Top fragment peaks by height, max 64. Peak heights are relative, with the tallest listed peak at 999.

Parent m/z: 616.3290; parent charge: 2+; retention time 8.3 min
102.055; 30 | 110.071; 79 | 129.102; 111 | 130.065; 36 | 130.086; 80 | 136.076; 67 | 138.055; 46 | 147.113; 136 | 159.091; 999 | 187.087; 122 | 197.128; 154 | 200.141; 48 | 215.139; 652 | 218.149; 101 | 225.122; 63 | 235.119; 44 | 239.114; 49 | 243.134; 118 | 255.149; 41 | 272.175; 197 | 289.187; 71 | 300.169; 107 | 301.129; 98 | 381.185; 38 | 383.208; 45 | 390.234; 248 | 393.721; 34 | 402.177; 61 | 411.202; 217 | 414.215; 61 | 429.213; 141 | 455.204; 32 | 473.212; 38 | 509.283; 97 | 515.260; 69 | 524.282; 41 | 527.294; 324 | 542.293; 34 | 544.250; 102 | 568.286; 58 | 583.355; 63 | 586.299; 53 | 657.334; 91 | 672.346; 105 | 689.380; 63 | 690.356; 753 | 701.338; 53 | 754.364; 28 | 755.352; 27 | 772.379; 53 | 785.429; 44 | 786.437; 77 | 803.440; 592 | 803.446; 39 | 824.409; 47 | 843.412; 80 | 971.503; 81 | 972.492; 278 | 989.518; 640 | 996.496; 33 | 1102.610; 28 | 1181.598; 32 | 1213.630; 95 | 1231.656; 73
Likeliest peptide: ELWLYHTAAK
Reliability: very high
Monoisotopic mass: 1230.6397 Da | Matched intensity: 82% | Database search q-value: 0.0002 | Residues whose order the peaks leave open: none
Peak annotations: 159.091 immonium W, 690.356 y6, 215.139 a2, 989.518 y8, 803.440 y7, 527.294 y5, 972.492 y8-NH3, 390.234 y4, 411.202 b3-H2O, 272.175 int LW-CO, 429.213 b3, 147.113 y1, 243.134 b2, 129.102 y1-H2O, 300.169 int LW, 672.346 y6-H2O, 218.149 y2, 301.129 int YH, 509.283 y5-H2O, 971.503 y8-H2O, 130.086 y1-NH3, 110.071 immonium H, 289.187 y3, 515.260 int LYHT, 136.076 immonium Y, 225.122 b2-H2O, 402.177 int YHT, 414.215 int LYH, 239.114 int HT, 200.141 y2-H2O, 824.409 b6-H2O, 785.429 y7-H2O, 524.282 b4-H2O, 381.185 int HTAA, 473.212 int YHTA, 542.293 b4, 996.496 b8-H2O, 102.055 a1, 1102.610 y9

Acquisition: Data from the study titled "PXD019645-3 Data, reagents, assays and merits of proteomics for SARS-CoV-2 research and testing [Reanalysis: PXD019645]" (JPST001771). Conditions of this sample: material: cells. The proteins had been digested by trypsin. What were the spectra measured on? Orbitrap Fusion Lumos.